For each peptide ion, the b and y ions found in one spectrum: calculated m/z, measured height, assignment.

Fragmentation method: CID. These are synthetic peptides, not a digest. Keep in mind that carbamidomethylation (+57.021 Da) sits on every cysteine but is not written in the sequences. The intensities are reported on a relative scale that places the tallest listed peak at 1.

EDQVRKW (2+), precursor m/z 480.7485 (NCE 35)
756.400|0.07 "b6";716.420|0.02 "y5";628.305|0.01 "b5";588.362|0.03 "y4";489.293|0.03 "y3";472.204|1.00 "b4";416.227|0.08 "y6++";378.704|0.04 "b6++";358.714|0.13 "y5++";333.192|0.01 "y2";
205.097|0.03 "y1"

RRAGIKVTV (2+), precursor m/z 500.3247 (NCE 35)
882.563|0.08 "b8";843.541|0.05 "y8";781.516|0.11 "b7";687.440|0.08 "y7";682.447|0.29 "b6";616.403|0.03 "y6";559.381|0.03 "y5";554.352|0.12 "b5";446.297|0.15 "y4";441.785|1.00 "b8++";
441.268|0.88 "b4";422.274|0.80 "y8++";391.261|0.46 "b7++";384.247|0.23 "b3";344.224|0.02 "y7++";341.727|0.66 "b6++";318.202|0.03 "y3";313.210|0.06 "b2";308.705|0.03 "y6++";223.652|0.02 "y4++";
221.138|0.02 "b4++";219.134|0.17 "y2"

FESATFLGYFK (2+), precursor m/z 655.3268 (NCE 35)
1163.541|0.11 "b10";1162.578|0.09 "y10";1033.535|1.00 "y9";1016.472|0.10 "b9";946.503|0.15 "y8";875.466|0.31 "y7";853.409|0.06 "b8";796.388|0.11 "b7";774.419|0.28 "y6";683.304|0.06 "b6";
627.350|0.80 "y5";536.235|0.08 "b5";517.271|0.05 "y9++";514.266|0.24 "y4";457.245|0.08 "y3";438.237|0.03 "y7++";435.187|0.04 "b4";364.150|0.05 "b3";294.181|0.08 "y2";277.118|0.29 "b2"

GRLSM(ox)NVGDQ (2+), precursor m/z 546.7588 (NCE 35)
946.441|0.47 "b9";879.388|0.05 "y8";831.414|0.19 "b8";774.393|1.00 "b7";766.304|0.03 "y7";679.272|0.03 "y6";675.324|0.13 "b6";561.281|0.13 "b5";532.236|0.11 "y5";518.248|0.04 "y9++";
473.724|0.23 "b9++";418.193|0.13 "y4";416.211|0.02 "b8++";414.246|0.05 "b4";387.700|0.03 "b7++";338.166|0.02 "b6++";327.214|0.03 "b3";319.125|0.33 "y3";262.103|0.11 "y2";214.130|0.02 "b2"